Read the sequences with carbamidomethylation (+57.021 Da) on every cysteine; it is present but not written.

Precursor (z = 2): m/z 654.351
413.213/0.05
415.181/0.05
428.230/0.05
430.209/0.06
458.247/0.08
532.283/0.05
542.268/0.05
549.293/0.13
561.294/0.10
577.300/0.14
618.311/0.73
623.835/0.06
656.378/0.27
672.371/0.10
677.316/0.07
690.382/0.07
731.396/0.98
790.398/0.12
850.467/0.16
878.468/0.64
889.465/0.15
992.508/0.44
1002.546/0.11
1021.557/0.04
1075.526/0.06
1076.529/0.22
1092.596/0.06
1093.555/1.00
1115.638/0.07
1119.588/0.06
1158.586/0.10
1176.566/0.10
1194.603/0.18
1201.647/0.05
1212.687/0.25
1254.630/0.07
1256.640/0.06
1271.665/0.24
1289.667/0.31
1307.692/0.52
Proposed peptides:
  LTTNFLGDELGK (prob. 99%)
Elemental formula: C58H94N14O20 | Explained intensity: 64% | Residues whose order the peaks leave open: D8-K12
Annotated peaks:
y5	561.294
y6	618.311
y7	731.396
y8	878.468
y9	992.508
y10	1093.555
y11	1194.603
b5	577.300
b6	690.382
y10-NH3	1076.529
b6-H2O	672.371
precursor	1307.692
internal-LGDE	415.181

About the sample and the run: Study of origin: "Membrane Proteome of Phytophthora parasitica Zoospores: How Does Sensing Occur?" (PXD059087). Sample species: Phytophthora nicotianae. Conditions of this sample: material: zoospore flagella membrane fraction; time: zoospore stage; medium: V8 liquid medium, then 2% water agar for 7 days, zoospores released in water; extract: membrane-enriched (Mem-PER), SDS-PAGE gel band in-gel tryptic digest. Cleaved with trypsin. Source instrument: timsTOF Pro.